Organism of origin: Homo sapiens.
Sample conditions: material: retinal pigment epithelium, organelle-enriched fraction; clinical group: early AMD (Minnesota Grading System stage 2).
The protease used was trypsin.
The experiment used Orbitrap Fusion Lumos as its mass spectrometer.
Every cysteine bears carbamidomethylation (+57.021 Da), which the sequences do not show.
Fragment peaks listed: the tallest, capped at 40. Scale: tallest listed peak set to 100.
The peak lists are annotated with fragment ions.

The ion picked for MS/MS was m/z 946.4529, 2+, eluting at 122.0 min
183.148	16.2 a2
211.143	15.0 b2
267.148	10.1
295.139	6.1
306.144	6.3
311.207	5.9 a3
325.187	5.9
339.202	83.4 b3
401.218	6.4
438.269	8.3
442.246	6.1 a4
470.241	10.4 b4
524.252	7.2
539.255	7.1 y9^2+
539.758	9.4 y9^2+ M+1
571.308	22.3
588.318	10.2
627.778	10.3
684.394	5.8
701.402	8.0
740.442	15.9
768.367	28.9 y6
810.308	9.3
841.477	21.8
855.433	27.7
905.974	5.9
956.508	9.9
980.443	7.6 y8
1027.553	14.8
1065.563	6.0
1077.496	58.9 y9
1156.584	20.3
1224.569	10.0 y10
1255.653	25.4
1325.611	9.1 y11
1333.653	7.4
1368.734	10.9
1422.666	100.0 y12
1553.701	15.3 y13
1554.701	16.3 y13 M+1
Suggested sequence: PLQMPTFPPDYGFPER
Certainty: secure
Theoretical neutral mass: 1890.8975 Da
Error: -3.3 ppm
Intensity explained: 59%
Cleavages seen: 8 of 15
Species: Homo sapiens
Measured neutral mass: 1890.891 Da
Stretches of unproven order: P1-L2, P9-D10, Y11-R16